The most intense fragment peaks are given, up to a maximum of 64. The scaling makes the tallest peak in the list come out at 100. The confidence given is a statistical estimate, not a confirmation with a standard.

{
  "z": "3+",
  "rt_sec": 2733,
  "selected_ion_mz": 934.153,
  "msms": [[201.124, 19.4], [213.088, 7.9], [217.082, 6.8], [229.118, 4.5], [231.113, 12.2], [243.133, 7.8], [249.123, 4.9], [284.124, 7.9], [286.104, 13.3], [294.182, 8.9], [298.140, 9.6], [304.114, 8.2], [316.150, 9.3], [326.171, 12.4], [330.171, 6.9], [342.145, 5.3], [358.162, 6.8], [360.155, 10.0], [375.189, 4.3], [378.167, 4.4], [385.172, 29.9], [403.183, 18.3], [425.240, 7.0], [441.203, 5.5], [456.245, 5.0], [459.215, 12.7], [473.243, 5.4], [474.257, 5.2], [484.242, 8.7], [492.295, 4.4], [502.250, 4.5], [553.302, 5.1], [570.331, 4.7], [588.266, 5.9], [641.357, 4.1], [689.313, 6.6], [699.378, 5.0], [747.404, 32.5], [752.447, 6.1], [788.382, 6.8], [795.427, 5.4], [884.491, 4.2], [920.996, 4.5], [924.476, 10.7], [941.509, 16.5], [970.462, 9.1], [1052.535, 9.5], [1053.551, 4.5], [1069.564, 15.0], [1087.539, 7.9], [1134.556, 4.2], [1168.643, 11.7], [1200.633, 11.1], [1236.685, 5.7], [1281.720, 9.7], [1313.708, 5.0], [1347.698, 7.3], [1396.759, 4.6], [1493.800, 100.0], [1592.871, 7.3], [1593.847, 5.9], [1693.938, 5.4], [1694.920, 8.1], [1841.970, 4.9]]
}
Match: VTDSVTDLEFTVPDLVQGK[+57.0215]EYLFK
Estimated confidence: 0.85
Modifications: carbamidomethylation on K19 | Chemical formula: C128H198N28O42 | Calculated mass: 2799.4218 Da | Intensity explained: 75% | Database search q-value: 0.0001 | Observed mass: 2799.437 Da | Residues whose order the peaks leave open: V1-T2, T6-E9, F10-T11, Y21-L22, F23-K24
Ion assignments: {"1493.800": "y12", "747.404": "y12^2", "385.172": "b4-H2O", "201.124": "b2", "403.183": "b4", "941.509": "y7", "1069.564": "y8", "286.104": "internal TDS-H2O", "326.171": "internal PDL", "231.113": "internal FT-H2O", "1168.643": "y9", "924.476": "y7-NH3", "360.155": "internal EFT-H2O", "1281.720": "y10", "298.140": "b3-H2O", "1052.535": "y8-NH3", "316.150": "b3", "294.182": "y2", "484.242": "b5-H2O", "304.114": "internal TDS", "213.088": "internal PD", "243.133": "internal LE", "1592.871": "y13", "425.240": "internal VPDL", "217.082": "internal TD", "358.162": "internal DLE", "474.257": "a5", "553.302": "y4-NH3", "699.378": "y5", "456.245": "internal DLVQ", "249.123": "internal FT", "570.331": "y4", "1396.759": "y11", "920.996": "y15^2", "502.250": "b5", "229.118": "internal DL", "378.167": "internal EFT", "375.189": "a4", "884.491": "y6", "641.357": "y10^2"}

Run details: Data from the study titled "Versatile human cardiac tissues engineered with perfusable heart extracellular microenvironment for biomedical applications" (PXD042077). The sample comes from Sus scrofa domesticus. Sample conditions: material: decellularized heart extracellular matrix hydrogel. Enzyme used for proteolysis: trypsin. Fragmentation was carried out by HCD, with Q Exactive HF as the instrument.